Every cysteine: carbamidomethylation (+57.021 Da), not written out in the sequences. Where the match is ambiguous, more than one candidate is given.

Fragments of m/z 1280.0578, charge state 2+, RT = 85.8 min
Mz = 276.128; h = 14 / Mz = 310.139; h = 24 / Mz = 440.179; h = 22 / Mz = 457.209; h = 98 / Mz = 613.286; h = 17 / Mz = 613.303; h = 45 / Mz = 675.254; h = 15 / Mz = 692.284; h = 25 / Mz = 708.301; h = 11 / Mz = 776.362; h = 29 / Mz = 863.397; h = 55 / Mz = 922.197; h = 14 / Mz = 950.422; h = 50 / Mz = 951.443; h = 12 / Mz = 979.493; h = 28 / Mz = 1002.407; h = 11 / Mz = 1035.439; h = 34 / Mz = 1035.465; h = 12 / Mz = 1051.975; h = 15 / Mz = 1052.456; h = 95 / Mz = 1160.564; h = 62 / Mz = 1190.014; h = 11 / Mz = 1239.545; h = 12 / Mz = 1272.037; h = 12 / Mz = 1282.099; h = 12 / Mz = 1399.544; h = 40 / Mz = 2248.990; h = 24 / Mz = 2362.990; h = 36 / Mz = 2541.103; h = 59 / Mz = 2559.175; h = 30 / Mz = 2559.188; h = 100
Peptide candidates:
1. IDENGYM(+15.99)TIEGCPISSYGVFQY (90%)
Elemental formula: C113H163N25O39S2; Mass error: +1.1 ppm; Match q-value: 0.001; Source protein: Virion protein (A0A6M4B745); Location: 8-29; Cleavage: one end was not made by the enzyme
Annotation:
y2 310.139
y3 457.209
y5 613.303
y6 776.362
y7 863.397
y8 950.422
y10 1160.564
b6 692.284
b12 1399.544
y3-NH3 440.179
b6-NH3 675.254
b9-H2O 1035.439

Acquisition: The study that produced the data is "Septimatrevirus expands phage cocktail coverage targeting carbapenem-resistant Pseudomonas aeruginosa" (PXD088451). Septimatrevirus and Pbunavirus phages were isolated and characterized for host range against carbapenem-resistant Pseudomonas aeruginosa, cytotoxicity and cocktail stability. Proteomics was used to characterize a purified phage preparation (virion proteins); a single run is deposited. Protease for the digest: trypsin. Recorded on timsTOF HT.